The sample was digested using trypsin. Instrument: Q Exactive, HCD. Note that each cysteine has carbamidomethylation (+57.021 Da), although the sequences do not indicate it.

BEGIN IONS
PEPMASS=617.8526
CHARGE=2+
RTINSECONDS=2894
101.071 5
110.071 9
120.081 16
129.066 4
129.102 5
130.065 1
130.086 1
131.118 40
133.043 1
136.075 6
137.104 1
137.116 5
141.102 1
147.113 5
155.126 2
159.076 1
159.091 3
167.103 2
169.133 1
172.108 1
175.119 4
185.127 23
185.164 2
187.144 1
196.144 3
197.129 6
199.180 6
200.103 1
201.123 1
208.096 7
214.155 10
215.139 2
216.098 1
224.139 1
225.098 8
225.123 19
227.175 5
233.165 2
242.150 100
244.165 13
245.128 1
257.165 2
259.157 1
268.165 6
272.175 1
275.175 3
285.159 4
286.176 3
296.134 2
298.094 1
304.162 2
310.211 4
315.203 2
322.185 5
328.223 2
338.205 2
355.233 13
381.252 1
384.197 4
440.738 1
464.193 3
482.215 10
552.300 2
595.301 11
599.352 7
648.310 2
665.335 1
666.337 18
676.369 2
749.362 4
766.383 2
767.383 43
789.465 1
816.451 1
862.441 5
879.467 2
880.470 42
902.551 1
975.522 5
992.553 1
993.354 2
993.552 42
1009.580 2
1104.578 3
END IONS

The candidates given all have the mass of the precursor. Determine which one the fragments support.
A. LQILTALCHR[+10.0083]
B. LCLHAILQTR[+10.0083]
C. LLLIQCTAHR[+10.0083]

Candidate A. For the b and y ions, the match counts are 12 for A, 3 for B and 3 for C.

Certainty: confident, 99%
Labelled peaks:
imm Q	101.071
imm H	110.071
imm C(cam)	133.043
y1+	185.127
internal LT-CO	187.144
internal LT-H2O	197.129
internal IL-CO	199.180
a2+	214.155
internal LT	215.139
b2-H2O+	224.139
b2-NH3+	225.123
internal IL	227.175
b2+	242.150
internal LTA-H2O	268.165
internal LTA	286.176
internal CH	298.094
internal ILT-H2O	310.211
y2+	322.185
internal ILT	328.223
b3-NH3+	338.205
b3+	355.233
y6++	384.197
y7++	440.738
y3+	482.215
y9-H2O++	552.300
y4+	595.301
y5+	666.337
y6+	767.383
y7+	880.470
y8+	993.552
y9-NH3+	1104.578